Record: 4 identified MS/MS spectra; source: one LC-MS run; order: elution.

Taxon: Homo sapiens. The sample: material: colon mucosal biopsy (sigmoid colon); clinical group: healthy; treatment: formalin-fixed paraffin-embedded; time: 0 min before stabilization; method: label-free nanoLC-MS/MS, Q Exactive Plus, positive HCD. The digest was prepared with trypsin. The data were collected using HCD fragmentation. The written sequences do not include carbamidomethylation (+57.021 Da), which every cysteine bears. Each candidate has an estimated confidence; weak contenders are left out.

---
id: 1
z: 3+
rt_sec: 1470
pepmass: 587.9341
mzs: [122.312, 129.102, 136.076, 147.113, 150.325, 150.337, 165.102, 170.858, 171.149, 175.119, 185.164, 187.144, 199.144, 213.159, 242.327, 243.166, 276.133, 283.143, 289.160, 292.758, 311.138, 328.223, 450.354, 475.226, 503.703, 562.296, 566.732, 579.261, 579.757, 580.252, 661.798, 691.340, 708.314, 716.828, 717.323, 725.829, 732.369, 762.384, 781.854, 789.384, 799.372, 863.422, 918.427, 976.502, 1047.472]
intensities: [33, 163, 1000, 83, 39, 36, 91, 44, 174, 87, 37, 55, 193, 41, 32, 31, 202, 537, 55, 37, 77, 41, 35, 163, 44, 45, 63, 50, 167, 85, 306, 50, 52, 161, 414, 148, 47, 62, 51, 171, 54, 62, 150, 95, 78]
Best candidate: YFQFQEEGKEGENR isolated at M+1
Probability: 0.90
PTMs: none; Intensity explained: 69%
Fragment ions:
136.076  imm(Y)
175.119  y1
276.133  int FQ
283.143  a2
289.160  y2
311.138  b2
475.226  y4
579.261  b9++
579.757  y10-NH3++
661.798  y11++
716.828  y12-H2O++
717.323  y12-NH3++
725.829  y12++
732.369  y6
789.384  y7
799.372  y13++
918.427  y8
1047.472  y9

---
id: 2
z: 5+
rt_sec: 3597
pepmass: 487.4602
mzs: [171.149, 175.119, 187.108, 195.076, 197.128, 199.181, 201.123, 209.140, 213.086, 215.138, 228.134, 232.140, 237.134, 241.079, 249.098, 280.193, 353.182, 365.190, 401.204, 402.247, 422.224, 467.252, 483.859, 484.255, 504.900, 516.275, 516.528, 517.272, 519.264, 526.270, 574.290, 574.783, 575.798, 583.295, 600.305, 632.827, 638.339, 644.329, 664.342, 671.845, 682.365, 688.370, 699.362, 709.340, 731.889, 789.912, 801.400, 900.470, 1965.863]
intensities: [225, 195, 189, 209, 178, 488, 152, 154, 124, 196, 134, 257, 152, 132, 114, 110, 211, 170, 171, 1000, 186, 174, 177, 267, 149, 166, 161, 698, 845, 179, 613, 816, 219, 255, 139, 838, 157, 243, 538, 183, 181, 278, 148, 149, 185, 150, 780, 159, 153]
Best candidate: QEILENKDVVVQHVHFDGLGR isolated at M+1
Probability: 0.90
PTMs: none; Intensity explained: 67%
Fragment ions:
175.119  y1
209.140  int HV-CO
228.134  int VQ
232.140  y2
237.134  int HV
241.079  b2-NH3
353.182  b3-H2O
365.190  int VQH
401.204  y7++
402.247  y4
422.224  y11+++
467.252  b4-NH3
483.859  precursor-NH3^5
517.272  y5
519.264  y9++
526.270  b9-H2O++
574.290  y10-H2O++
574.783  y10-NH3++
583.295  y10++
632.827  y11++
664.342  y6
682.365  y12++
731.889  y13++
801.400  y7
900.470  y8

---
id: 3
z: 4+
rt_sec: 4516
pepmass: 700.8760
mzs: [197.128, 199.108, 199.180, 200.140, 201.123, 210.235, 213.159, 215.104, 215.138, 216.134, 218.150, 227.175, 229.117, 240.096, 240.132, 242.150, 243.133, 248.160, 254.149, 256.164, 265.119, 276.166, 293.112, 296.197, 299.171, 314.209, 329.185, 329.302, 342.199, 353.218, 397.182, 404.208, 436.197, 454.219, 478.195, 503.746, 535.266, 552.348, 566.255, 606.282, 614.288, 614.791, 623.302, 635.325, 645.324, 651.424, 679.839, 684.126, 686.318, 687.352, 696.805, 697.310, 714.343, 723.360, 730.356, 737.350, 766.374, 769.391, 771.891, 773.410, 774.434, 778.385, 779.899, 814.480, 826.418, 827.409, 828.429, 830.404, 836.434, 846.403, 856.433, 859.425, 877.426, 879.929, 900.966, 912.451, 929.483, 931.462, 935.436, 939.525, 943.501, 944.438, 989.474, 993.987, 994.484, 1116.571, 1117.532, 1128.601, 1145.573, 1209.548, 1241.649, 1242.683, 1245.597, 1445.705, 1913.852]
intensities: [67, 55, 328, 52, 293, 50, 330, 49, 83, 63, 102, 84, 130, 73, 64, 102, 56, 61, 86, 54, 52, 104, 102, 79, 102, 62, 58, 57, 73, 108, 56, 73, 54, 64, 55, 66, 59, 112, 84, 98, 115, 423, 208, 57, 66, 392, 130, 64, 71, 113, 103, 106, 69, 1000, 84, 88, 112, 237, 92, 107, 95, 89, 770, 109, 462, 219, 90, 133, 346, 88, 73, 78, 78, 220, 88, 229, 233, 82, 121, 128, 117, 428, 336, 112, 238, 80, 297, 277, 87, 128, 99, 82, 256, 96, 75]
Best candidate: GLKPGVVYEGQLISIQQYGHQEVTR isolated at M+1
Probability: 0.85
Also possible: anything else (confidence 0.15)
PTMs: none; Intensity explained: 53%
Fragment ions:
199.180  int LI-CO
201.123  int IS
227.175  int LI
229.117  int EV
242.150  int QL
254.149  int PGV
256.164  int GVV
265.119  int YE-CO
276.166  y2
293.112  int YE
299.171  int GQL
353.218  int PGVV
478.195  int YEGQ
552.348  b6
614.288  y10-H2O++
614.791  y10-NH3++
623.302  y10++
645.324  int PGVVYE
651.424  b7
679.839  y11++
714.343  y12-H2O++
723.360  y12++
769.391  y6
779.899  y13++
814.480  b8
826.418  y7
836.434  y14++
989.474  y8
1117.532  y9
1128.601  b11
1245.597  y10
1445.705  y12

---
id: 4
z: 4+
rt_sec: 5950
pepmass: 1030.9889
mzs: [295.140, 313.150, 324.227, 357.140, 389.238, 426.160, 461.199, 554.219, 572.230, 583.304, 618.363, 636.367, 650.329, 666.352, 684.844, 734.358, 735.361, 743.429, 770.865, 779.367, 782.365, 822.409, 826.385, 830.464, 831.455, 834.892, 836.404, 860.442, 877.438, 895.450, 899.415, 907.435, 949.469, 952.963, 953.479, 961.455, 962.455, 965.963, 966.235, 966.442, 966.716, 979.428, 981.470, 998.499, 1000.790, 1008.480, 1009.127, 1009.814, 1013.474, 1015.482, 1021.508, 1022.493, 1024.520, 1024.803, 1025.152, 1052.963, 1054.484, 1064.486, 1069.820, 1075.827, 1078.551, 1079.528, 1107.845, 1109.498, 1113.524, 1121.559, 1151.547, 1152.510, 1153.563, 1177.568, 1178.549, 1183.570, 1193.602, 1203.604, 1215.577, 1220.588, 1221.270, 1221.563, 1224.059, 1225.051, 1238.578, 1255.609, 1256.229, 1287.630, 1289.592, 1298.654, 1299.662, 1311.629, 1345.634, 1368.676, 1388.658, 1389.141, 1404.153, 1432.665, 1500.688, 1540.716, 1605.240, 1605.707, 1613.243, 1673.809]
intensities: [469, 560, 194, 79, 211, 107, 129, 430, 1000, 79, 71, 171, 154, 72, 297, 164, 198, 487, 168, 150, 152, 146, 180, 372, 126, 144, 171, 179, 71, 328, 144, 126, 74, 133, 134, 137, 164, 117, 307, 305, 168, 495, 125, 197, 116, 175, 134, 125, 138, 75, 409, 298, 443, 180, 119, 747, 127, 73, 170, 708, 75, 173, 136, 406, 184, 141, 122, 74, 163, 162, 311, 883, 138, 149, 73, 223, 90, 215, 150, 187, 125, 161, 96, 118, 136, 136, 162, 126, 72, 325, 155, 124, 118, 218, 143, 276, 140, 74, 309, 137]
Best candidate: SGDPSQPLLPQHSSLETQLFCEQGDGGTEGHSPSGILEK isolated at M+1
Probability: 0.85
Also possible: anything else (confidence 0.15)
PTMs: only the fixed ones; Intensity explained: 50%
Fragment ions:
295.140  int PSQ-H2O
313.150  int PSQ
324.227  int PLL
357.140  b4
389.238  y3
426.160  b5-H2O
554.219  b6-H2O
572.230  b6
636.367  int PSQPLL
684.844  y14++
743.429  y7
770.865  y16++
782.365  b8
826.385  y17-NH3++
830.464  y8
834.892  y17++
877.438  b9-H2O
895.450  b9
899.415  y18++
965.963  y36++++
979.428  y19++
1000.790  y28+++
1052.963  y20++
1075.827  y30+++
1109.498  y21++
1113.524  y31+++
1183.570  y33+++
1224.059  y23++
1368.676  y14
1500.688  y28++
1540.716  y16
1613.243  y30++
1673.809  b16